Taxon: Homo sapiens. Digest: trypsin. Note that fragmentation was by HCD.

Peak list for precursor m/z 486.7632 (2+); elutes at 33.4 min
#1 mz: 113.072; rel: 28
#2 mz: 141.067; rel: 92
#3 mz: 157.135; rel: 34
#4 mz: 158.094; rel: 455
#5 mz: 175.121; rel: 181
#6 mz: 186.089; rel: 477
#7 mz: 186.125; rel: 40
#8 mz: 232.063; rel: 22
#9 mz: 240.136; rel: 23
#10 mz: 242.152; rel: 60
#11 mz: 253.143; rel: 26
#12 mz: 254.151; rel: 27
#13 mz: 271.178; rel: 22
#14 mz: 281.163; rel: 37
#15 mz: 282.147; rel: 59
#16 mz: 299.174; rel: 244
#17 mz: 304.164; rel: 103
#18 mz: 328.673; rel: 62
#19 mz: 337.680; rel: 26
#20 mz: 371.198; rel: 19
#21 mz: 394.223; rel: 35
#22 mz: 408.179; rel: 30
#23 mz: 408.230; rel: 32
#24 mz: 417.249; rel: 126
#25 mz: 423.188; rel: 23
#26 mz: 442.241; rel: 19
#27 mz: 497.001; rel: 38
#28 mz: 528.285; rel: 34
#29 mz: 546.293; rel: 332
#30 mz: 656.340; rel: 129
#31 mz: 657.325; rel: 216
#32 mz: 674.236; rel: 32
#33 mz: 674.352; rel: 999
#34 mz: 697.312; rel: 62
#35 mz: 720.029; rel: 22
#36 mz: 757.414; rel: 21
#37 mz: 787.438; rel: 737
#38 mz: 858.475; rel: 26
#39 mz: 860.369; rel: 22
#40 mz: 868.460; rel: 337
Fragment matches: y1+ +R at 175.121, y2+ +Q(+0.98) at 304.164, y3+ +I at 417.249, y4+ +E at 546.293, y5+ +Q at 674.352, y5++ at 337.680, y6+ +I at 787.438, y6++ at 394.223, y7+ +A at 858.475, b2+ +NA at 186.089, b3+ +I at 299.174, y4-H2O+ at 528.285, y5-H2O+ at 656.340, y5-NH3+ at 657.325, y5-H2O++ at 328.673, b3-H2O+ at 281.163, b3-NH3+ at 282.147, a2+ at 158.094, a3+ at 271.178, int. IQ at 242.152, int. IQE at 371.198
Interpretation: NAIQEIQ(+0.98)R
Estimated probability: 99%
Other contenders: n/a
Calculated mass: 971.5036 Da
Neutral mass: 971.512 Da
Residues whose order the peaks leave open: none